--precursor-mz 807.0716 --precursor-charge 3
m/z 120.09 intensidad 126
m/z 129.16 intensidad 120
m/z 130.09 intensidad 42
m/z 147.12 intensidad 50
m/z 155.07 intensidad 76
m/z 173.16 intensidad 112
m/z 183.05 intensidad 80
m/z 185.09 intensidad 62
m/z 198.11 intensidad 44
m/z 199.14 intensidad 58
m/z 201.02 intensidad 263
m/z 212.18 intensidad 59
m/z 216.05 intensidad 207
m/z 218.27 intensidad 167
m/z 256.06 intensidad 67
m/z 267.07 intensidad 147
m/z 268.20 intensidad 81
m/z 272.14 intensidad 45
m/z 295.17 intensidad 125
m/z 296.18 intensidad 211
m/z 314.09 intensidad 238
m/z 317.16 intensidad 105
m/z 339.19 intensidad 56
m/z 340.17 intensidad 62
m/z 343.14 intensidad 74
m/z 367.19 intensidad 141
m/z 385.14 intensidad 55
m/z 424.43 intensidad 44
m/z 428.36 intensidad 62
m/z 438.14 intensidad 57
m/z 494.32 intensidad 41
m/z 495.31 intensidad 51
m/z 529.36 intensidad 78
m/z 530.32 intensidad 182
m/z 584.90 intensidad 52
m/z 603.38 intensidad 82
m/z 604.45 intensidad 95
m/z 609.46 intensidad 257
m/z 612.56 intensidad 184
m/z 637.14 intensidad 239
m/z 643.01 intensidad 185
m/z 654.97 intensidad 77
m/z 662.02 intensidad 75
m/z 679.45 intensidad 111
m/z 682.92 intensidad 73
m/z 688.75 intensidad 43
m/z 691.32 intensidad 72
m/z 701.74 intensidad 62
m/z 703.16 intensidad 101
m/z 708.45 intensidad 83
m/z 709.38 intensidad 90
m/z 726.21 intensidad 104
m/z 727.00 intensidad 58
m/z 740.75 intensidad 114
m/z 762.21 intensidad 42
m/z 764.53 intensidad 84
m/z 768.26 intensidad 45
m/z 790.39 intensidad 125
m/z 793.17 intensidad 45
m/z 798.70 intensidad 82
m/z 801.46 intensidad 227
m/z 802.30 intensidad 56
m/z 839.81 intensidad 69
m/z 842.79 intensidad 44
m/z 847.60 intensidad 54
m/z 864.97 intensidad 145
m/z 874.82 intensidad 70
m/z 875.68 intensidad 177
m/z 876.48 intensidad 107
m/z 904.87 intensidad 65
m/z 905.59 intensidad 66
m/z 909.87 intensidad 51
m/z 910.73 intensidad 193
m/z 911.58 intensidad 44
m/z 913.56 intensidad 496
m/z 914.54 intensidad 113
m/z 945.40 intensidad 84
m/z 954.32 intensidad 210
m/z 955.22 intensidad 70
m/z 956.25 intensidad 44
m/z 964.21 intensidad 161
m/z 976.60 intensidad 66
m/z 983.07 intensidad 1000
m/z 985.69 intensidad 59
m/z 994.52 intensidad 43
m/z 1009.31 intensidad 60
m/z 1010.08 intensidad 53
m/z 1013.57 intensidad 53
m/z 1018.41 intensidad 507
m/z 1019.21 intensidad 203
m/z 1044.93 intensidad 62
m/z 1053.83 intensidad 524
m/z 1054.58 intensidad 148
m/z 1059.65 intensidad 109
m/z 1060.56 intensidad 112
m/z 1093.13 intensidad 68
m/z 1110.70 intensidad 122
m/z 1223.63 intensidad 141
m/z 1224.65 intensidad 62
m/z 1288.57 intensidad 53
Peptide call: EALAAGSAAFDKLDPDKDGTLDAK, almost certain
Elemental formula: C104H167N27O39
Theoretical neutral mass: 2418.1914 Da
Precursor mass error: +0.6 ppm
Intensity explained: 30%
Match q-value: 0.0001
Peak identities: Imm-F = 120.09 | y1 = 147.12 | a2 = 173.16 | b2-H2O = 183.05 | b2 = 201.02 | y2 = 218.27 | b3-H2O = 296.18 | b3 = 314.09 | b4-H2O = 367.19 | b4 = 385.14 | b5-H2O = 438.14 | y10^2 or y5-NH3 = 530.32 | y6 = 604.45 | y13^2 = 708.45 | y8 = 847.60 | y16^2 = 874.82 | y17^2 = 910.73 | y18^2 = 954.32 | y20^2 = 1018.41 | y21^2 = 1053.83 | y10 = 1059.65

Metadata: This one is from Methylorubrum extorquens PA1. Sample conditions: strain: PA1; material: bacterial cells; setting: in planta (Arabidopsis thaliana phyllosphere). Proteolytic enzyme: trypsin. MS/MS on Orbitrap Fusion, fragmentation by HCD. Fragment tolerance: 0.5 m/z.